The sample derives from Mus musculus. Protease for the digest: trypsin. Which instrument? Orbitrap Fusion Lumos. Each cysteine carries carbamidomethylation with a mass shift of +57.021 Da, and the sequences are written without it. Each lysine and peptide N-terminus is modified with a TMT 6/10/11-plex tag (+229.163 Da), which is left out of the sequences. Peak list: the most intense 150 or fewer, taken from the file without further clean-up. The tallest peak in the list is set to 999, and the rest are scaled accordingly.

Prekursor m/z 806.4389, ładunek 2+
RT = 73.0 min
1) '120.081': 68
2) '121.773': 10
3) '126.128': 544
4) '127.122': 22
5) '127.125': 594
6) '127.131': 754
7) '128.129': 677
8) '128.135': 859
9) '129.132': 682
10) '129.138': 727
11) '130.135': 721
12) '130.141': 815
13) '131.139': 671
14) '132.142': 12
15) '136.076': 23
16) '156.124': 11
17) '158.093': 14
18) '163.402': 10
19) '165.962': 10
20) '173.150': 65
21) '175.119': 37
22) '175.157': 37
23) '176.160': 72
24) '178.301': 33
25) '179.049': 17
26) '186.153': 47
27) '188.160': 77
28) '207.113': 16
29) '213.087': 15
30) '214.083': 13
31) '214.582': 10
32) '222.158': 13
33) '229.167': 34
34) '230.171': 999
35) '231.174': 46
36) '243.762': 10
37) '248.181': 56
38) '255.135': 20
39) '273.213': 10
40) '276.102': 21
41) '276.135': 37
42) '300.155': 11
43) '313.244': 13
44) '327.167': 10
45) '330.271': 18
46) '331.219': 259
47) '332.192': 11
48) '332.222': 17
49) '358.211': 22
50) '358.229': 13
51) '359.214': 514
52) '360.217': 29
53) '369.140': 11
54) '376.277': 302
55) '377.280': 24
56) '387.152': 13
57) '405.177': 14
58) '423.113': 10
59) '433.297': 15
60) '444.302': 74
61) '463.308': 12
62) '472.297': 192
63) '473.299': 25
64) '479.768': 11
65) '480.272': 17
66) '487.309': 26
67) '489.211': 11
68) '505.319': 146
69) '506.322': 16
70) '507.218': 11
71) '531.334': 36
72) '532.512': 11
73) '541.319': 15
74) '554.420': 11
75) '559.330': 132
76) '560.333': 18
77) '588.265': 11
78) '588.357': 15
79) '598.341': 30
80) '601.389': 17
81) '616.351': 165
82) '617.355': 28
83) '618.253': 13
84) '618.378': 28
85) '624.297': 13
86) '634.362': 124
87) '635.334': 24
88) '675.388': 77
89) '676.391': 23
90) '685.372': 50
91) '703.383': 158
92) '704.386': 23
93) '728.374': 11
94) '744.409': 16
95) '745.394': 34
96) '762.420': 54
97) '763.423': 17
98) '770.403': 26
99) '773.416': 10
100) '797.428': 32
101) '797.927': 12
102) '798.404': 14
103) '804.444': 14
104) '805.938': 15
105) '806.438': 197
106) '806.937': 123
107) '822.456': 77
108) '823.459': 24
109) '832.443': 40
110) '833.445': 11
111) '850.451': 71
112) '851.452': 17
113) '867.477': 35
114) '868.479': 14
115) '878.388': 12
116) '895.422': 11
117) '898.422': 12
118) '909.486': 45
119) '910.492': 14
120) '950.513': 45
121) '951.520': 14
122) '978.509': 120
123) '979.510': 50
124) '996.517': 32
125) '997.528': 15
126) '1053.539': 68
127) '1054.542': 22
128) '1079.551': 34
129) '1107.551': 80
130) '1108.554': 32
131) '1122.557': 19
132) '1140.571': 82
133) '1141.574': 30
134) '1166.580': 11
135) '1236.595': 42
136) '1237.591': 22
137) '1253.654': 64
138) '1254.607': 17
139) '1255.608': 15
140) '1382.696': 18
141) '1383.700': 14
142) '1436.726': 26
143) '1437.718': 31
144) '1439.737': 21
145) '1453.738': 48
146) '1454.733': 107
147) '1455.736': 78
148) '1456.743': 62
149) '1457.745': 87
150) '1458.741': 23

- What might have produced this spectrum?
  * ELSGSFQEEK: 99%

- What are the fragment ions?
  - 120.081: imm. F
- 126.128: tag reporter
- 127.122: tag reporter
- 127.125: tag reporter
- 127.131: tag reporter
- 128.129: tag reporter
- 128.135: tag reporter
- 129.132: tag reporter
- 129.138: tag reporter
- 130.135: tag reporter
- 130.141: tag reporter
- 131.139: tag reporter
- 132.142: tag reporter isotope
- 230.171: tag ion
- 231.174: tag ion isotope
- 276.135: internal-FQ
- 331.219: a1
- 332.222: a1 isotope
- 359.214: b1
- 360.217: b1 isotope
- 369.140: internal-QEE-H2O
- 376.277: y1
- 377.280: y1 isotope
- 387.152: internal-QEE
- 405.177: internal-FQE
- 444.302: a2
- 472.297: b2
- 473.299: b2 isotope
- 487.309: y2-H2O
- 505.319: y2
- 506.322: y2 isotope
- 531.334: a3
- 541.319: b3-H2O
- 559.330: b3
- 560.333: b3 isotope
- 588.357: a4
- 598.341: b4-H2O
- 616.351: b4
- 617.355: b4 isotope
- 634.362: y3
- 675.388: a5
- 676.391: a5 isotope
- 685.372: b5-H2O
- 703.383: b5
- 704.386: b5 isotope
- 744.409: y4-H2O
- 745.394: y4-NH3
- 762.420: y4
- 763.423: y4 isotope
- 797.428: precursor-H2O 2+
- 797.927: precursor-H2O 2+ isotope
- 806.438: precursor 2+
- 806.937: precursor 2+ isotope
- 822.456: a6
- 823.459: a6 isotope
- 832.443: b6-H2O
- 833.445: b6-H2O isotope
- 850.451: b6
- 851.452: b6 isotope
- 909.486: y5
- 910.492: y5 isotope
- 950.513: a7
- 951.520: a7 isotope
- 978.509: b7
- 979.510: b7 isotope
- 996.517: y6
- 997.528: y6 isotope
- 1053.539: y7
- 1054.542: y7 isotope
- 1079.551: a8
- 1107.551: b8
- 1108.554: b8 isotope
- 1122.557: y8-H2O
- 1140.571: y8
- 1141.574: y8 isotope
- 1236.595: b9
- 1237.591: b9 isotope
- 1253.654: y9

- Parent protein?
  Autophagy-related protein 2 homolog B (Atg2b, Q80XK6), residues 809 to 818.

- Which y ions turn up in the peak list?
  y1, y2, y3, y4, y5, y6, y7, y8 and y9.

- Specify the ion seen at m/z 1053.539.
  At m/z 1053.539: y7, corresponding to the last 7 residues (GSFQEEK), charge 1+.

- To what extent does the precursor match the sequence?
  The theoretical value, m/z 806.4351, yields a relative error of +4.7 ppm.